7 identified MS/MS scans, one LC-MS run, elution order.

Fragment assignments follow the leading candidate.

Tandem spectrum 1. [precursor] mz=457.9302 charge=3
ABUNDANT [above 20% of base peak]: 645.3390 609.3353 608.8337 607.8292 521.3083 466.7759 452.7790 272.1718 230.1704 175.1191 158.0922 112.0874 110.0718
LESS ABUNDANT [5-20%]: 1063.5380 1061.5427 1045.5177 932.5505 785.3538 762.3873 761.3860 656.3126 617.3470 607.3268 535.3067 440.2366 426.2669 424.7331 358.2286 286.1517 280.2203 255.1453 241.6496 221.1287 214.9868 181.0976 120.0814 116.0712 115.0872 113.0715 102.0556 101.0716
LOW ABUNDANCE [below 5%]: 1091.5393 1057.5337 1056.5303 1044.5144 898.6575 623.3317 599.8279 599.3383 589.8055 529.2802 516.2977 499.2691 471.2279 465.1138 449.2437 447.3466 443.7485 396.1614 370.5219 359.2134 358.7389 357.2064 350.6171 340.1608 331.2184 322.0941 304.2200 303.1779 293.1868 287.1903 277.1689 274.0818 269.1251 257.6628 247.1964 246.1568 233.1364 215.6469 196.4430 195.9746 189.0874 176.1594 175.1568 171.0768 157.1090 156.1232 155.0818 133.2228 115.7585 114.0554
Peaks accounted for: 175.1191 [y1]; 303.1779 [y2]; 440.2366 [y3]; 656.3126 [y5]; 785.3538 [y6]; 358.7389 [b2^2]; 932.5505 [b4]; 466.7759 [b4^2]; 535.3067 [b5^2]; 599.3383 [b6^2]; 157.1090 [y1-H2O]; 158.0922 [y1-NH3]; 286.1517 [y2-NH3]; 101.0716 [Q immonium]; 102.0556 [E immonium]; 110.0718 [H immonium]; 112.0874 [R-NH3 immonium]; 230.1704 [whole tag]
Candidates, best first: {"[+229.1629]-K[+229.1629]ESEHQR": 0.95}
Mods: a TMT 6/10/11-plex tag on the N-terminus and a TMT 6/10/11-plex tag on K1
Theoretical neutral mass: 1370.7672 Da
Protein: MICOS complex subunit Mic19 (Chchd3, Q9CRB9)
Protein's organism: Mus musculus
Order not shown by the fragments: S3-E4

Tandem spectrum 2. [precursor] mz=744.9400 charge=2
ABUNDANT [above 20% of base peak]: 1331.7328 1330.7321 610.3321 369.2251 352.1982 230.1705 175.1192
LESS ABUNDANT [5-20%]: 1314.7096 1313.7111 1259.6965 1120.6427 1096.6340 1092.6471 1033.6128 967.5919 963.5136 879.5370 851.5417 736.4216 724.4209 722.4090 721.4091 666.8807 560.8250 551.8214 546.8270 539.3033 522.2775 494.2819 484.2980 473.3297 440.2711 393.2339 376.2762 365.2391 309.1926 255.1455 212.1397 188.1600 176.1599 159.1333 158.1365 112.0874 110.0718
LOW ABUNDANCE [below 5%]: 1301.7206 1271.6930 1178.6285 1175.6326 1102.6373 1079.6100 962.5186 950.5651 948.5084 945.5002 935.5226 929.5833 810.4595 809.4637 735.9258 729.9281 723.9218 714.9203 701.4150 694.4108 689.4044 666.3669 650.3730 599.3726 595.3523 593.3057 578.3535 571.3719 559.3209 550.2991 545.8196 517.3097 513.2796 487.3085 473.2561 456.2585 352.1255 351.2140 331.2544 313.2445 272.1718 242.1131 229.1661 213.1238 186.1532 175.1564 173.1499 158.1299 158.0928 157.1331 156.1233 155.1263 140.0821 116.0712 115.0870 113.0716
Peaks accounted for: 175.1192 [y1]; 272.1718 [y2]; 369.2251 [y3]; 456.2585 [y4]; 513.2796 [y5]; 610.3321 [y6]; 967.5919 [y7]; 484.2980 [y7^2]; 1096.6340 [y8]; 393.2339 [b1]; 522.2775 [b2]; 879.5370 [b3]; 1033.6128 [b5]; 517.3097 [b5^2]; 1120.6427 [b6]; 560.8250 [b6^2]; 158.0928 [y1-NH3]; 255.1455 [y2-NH3]; 351.2140 [y3-H2O]; 352.1982 [y3-NH3]; 593.3057 [y6-NH3]; 950.5651 [y7-NH3]; 1079.6100 [y8-NH3]; 1102.6373 [b6-H2O]; 551.8214 [b6-H2O^2]; 365.2391 [a1]; 494.2819 [a2]; 851.5417 [a3]; 1092.6471 [a6]; 735.9258 [p-H2O^2]; 736.4216 [p-NH3^2]; 242.1131 [internal PGS]; 599.3726 [internal K[+229.1629]PGS]; 112.0874 [R-NH3 immonium]; 230.1705 [whole tag]
Candidates, best first: {"[+229.1629]-YEK[+229.1629]PGSPPR": 0.90}
Mods: a TMT 6/10/11-plex tag on the N-terminus and a TMT 6/10/11-plex tag on K3
Theoretical neutral mass: 1487.8502 Da
Protein: Fibronectin (Fn1, P11276)
Protein's organism: Mus musculus
Order not shown by the fragments: none

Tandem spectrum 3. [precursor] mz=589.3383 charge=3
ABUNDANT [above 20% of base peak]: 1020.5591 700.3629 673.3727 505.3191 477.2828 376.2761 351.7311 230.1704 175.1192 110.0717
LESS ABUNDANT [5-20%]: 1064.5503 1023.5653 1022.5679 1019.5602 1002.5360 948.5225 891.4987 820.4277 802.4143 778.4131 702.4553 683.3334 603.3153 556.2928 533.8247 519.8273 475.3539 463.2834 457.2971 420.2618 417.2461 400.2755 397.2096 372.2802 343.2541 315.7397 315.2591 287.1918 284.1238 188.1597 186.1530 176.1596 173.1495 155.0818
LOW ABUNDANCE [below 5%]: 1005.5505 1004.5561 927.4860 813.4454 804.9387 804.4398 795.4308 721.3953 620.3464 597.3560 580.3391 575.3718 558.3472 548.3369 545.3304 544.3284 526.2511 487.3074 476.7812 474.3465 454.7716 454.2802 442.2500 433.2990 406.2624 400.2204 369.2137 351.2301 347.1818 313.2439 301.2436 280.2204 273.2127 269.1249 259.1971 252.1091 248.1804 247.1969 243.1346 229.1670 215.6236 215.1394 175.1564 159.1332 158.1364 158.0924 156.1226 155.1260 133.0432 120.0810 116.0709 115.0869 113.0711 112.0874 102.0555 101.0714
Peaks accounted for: 175.1192 [y1]; 417.2461 [y3]; 603.3153 [y5]; 700.3629 [y6]; 813.4454 [y7]; 927.4860 [y8]; 1064.5503 [y9]; 702.4553 [b2]; 351.7311 [b2^2]; 420.2618 [b3^2]; 477.2828 [b4^2]; 533.8247 [b5^2]; 158.0924 [y1-NH3]; 400.2204 [y3-NH3]; 683.3334 [y6-NH3]; 795.4308 [y7-H2O]; 284.1238 [internal PGE]; 397.2096 [internal IPGE]; 526.2511 [internal PGELE]; 102.0555 [E immonium]; 110.0717 [H immonium]; 112.0874 [R-NH3 immonium]; 230.1704 [whole tag]
Candidates, best first: {"[+229.1629]-K[+229.1629]DHNIPGELER": 0.99}
Mods: a TMT 6/10/11-plex tag on the N-terminus and a TMT 6/10/11-plex tag on K1
Theoretical neutral mass: 1764.9888 Da
Protein: Myosin-10 (Myh10, Q61879)
Protein's organism: Mus musculus
Order not shown by the fragments: K1-D2, G7-E8, L9-E10
Further peaks fit a co-eluting peptide: [+229.1629]-GLGTDEK[+229.1629]/2 at m/z 589.35, with 376.2761 [y1]; 400.2755 [b2]; 457.2971 [b3]; 505.3191 [y2]; 558.3472 [b4]; 620.3464 [y3]; 673.3727 [b5]; 721.3953 [y4]; 778.4131 [y5]; 802.4143 [b6]; 891.4987 [y6]

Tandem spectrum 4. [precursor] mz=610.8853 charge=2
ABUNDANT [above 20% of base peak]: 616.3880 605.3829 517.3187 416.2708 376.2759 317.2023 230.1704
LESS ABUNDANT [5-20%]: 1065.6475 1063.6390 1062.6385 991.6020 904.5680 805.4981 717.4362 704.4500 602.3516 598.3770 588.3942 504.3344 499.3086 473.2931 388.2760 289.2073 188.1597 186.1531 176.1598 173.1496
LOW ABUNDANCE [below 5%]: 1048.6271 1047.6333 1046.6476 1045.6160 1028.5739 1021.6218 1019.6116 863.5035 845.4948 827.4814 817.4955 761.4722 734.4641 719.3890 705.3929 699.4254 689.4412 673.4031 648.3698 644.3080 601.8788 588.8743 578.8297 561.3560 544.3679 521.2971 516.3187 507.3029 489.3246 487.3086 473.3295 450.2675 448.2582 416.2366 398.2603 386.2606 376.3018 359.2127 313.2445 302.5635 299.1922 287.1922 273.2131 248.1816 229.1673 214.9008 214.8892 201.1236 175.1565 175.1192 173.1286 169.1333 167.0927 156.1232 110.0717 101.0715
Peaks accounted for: 376.2759 [y1]; 504.3344 [y2]; 605.3829 [y3]; 704.4500 [y4]; 805.4981 [y5]; 904.5680 [y6]; 317.2023 [b1]; 416.2708 [b2]; 517.3187 [b3]; 616.3880 [b4]; 717.4362 [b5]; 845.4948 [b6]; 487.3086 [y2-NH3]; 398.2603 [b2-H2O]; 499.3086 [b3-H2O]; 598.3770 [b4-H2O]; 699.4254 [b5-H2O]; 827.4814 [b6-H2O]; 289.2073 [a1]; 388.2760 [a2]; 489.3246 [a3]; 588.3942 [a4]; 689.4412 [a5]; 817.4955 [a6]; 601.8788 [p-H2O^2]; 173.1286 [internal VT-CO]; 201.1236 [internal VT]; 101.0715 [Q immonium]; 230.1704 [whole tag]
Candidates, best first: {"[+229.1629]-SVTVTQK[+229.1629]": 0.99}
Mods: a TMT 6/10/11-plex tag on the N-terminus and a TMT 6/10/11-plex tag on K7
Theoretical neutral mass: 1219.7542 Da
Protein: Neurofilament medium polypeptide (Nefm, P08553)
Protein's organism: Mus musculus
Order not shown by the fragments: none

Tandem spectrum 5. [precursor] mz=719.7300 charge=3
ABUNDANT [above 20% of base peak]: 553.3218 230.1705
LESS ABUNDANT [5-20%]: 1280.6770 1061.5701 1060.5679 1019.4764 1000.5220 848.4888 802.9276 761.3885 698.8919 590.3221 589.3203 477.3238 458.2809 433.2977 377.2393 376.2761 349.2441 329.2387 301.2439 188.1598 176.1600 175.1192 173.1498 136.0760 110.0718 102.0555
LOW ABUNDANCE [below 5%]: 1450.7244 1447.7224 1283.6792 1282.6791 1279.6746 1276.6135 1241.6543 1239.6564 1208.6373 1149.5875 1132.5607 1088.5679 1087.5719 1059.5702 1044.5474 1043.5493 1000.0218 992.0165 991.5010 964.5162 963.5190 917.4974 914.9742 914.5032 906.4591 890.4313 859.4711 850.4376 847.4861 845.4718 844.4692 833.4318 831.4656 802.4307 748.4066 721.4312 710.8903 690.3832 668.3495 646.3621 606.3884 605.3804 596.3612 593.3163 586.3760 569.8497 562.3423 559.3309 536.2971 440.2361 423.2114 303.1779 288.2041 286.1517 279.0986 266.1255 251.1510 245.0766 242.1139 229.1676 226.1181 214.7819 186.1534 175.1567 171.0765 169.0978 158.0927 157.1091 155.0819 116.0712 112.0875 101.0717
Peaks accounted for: 175.1192 [y1]; 303.1779 [y2]; 440.2361 [y3]; 553.3218 [y4]; 668.3495 [y5]; 569.8497 [y7^2]; 698.8919 [y9^2]; 850.4376 [y12^2]; 914.9742 [y13^2]; 329.2387 [b1]; 458.2809 [b2]; 559.3309 [b3]; 646.3621 [b4]; 761.3885 [b5]; 890.4313 [b6]; 1019.4764 [b7]; 1132.5607 [b8]; 802.9276 [b10^2]; 859.4711 [b11^2]; 157.1091 [y1-H2O]; 158.0927 [y1-NH3]; 286.1517 [y2-NH3]; 423.2114 [y3-NH3]; 536.2971 [y4-NH3]; 690.3832 [y9-NH3^2]; 906.4591 [y13-NH3^2]; 301.2439 [a1]; 586.3760 [internal IK[+229.1629]D]; 101.0717 [Q immonium]; 102.0555 [E immonium]; 110.0718 [H immonium]; 112.0875 [R-NH3 immonium]; 230.1705 [whole tag]
Candidates, best first: {"[+229.1629]-VETSDEEIK[+229.1629]DLHQR": 0.90}
Mods: a TMT 6/10/11-plex tag on the N-terminus and a TMT 6/10/11-plex tag on K9
Theoretical neutral mass: 2156.1479 Da
Protein: Epoxide hydrolase 1 (Ephx1, Q9D379)
Protein's organism: Mus musculus
Order not shown by the fragments: none

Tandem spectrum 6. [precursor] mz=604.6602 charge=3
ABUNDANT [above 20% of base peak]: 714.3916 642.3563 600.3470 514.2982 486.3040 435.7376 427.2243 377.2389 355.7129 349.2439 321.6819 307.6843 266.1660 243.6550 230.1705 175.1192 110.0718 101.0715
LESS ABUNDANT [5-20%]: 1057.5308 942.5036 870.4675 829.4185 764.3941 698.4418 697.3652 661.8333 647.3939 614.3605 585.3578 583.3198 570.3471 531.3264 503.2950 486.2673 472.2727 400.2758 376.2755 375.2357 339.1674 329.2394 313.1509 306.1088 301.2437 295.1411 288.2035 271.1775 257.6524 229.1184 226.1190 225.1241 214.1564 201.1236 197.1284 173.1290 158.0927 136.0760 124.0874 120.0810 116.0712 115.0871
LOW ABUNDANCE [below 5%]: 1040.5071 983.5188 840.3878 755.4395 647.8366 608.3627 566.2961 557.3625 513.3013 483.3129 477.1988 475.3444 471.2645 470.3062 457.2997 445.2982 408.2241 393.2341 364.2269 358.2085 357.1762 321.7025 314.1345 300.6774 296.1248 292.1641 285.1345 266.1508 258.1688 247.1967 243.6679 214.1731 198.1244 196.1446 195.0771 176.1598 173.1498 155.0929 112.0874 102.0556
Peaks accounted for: 175.1192 [y1]; 288.2035 [y2]; 375.2357 [y3]; 503.2950 [y4]; 600.3470 [y5]; 300.6774 [y5^2]; 714.3916 [y6]; 829.4185 [y7]; 942.5036 [y8]; 1057.5308 [y9]; 377.2389 [b1]; 514.2982 [b2]; 257.6524 [b2^2]; 642.3563 [b3]; 321.6819 [b3^2]; 755.4395 [b4]; 870.4675 [b5]; 435.7376 [b5^2]; 158.0927 [y1-NH3]; 271.1775 [y2-NH3]; 358.2085 [y3-NH3]; 486.2673 [y4-NH3]; 583.3198 [y5-NH3]; 292.1641 [y5-NH3^2]; 697.3652 [y6-NH3]; 1040.5071 [y9-NH3]; 427.2243 [b5-NH3^2]; 349.2439 [a1]; 486.3040 [a2]; 614.3605 [a3]; 173.1290 [internal SI-CO]; 198.1244 [internal PQ-CO]; 201.1236 [internal SI]; 226.1190 [internal PQ]; 229.1184 [internal LD]; 295.1411 [internal PQS-H2O]; 313.1509 [internal PQS]; 357.1762 [internal QLD]; 101.0715 [Q immonium]; 110.0718 [H immonium]; 112.0874 [R-NH3 immonium]; 120.0810 [F immonium]; 230.1705 [whole tag]
Candidates, best first: {"[+229.1629]-FHQLDIDNPQSIR": 0.99}
Mods: a TMT 6/10/11-plex tag on the N-terminus
Theoretical neutral mass: 1810.9529 Da
Protein: Carbonyl reductase [NADPH] 1 (Cbr1, P48758)
Protein's organism: Mus musculus
Order not shown by the fragments: none

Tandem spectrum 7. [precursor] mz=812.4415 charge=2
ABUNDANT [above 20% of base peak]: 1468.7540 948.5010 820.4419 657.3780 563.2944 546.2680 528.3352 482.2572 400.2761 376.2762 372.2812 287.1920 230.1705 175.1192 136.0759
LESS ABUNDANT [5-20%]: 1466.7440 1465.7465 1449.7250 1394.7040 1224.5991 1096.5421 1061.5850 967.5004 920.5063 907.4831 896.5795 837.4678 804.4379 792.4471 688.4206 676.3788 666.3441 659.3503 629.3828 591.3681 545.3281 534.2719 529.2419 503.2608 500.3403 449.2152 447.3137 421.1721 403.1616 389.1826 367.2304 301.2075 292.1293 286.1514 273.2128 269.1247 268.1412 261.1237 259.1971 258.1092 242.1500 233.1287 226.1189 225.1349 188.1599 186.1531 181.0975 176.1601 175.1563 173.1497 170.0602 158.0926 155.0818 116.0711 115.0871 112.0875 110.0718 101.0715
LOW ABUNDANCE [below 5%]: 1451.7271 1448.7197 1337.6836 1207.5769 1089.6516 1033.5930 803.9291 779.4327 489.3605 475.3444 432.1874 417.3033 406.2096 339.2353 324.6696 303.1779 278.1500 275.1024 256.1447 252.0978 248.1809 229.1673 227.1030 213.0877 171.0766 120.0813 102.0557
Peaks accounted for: 175.1192 [y1]; 303.1779 [y2]; 563.2944 [y4]; 676.3788 [y5]; 804.4379 [y6]; 967.5004 [y7]; 1096.5421 [y8]; 1224.5991 [y9]; 1337.6836 [y10]; 287.1920 [b1]; 400.2761 [b2]; 528.3352 [b3]; 657.3780 [b4]; 820.4419 [b5]; 948.5010 [b6]; 1061.5850 [b7]; 158.0926 [y1-NH3]; 286.1514 [y2-NH3]; 449.2152 [y3-NH3]; 546.2680 [y4-NH3]; 659.3503 [y5-NH3]; 1207.5769 [y9-NH3]; 259.1971 [a1]; 372.2812 [a2]; 500.3403 [a3]; 629.3828 [a4]; 792.4471 [a5]; 920.5063 [a6]; 1033.5930 [a7]; 803.9291 [p-NH3^2]; 233.1287 [internal PY-CO]; 242.1500 [internal LQ]; 258.1092 [internal QE]; 261.1237 [internal PY]; 292.1293 [internal YQ]; 389.1826 [internal PYQ]; 403.1616 [internal QEY-H2O]; 421.1721 [internal QEY]; 101.0715 [Q immonium]; 102.0557 [E immonium]; 112.0875 [R-NH3 immonium]; 136.0759 [Y immonium]; 230.1705 [whole tag]
Candidates, best first: {"[+229.1629]-GLQEYQLPYQR": 0.99}
Mods: a TMT 6/10/11-plex tag on the N-terminus
Theoretical neutral mass: 1622.8619 Da
Order not shown by the fragments: P8-Y9

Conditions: The sample originates from Mus musculus. Conditions of this sample: material: skeletal muscle. The digesting enzyme was trypsin. Acquisition was done on Q Exactive HF.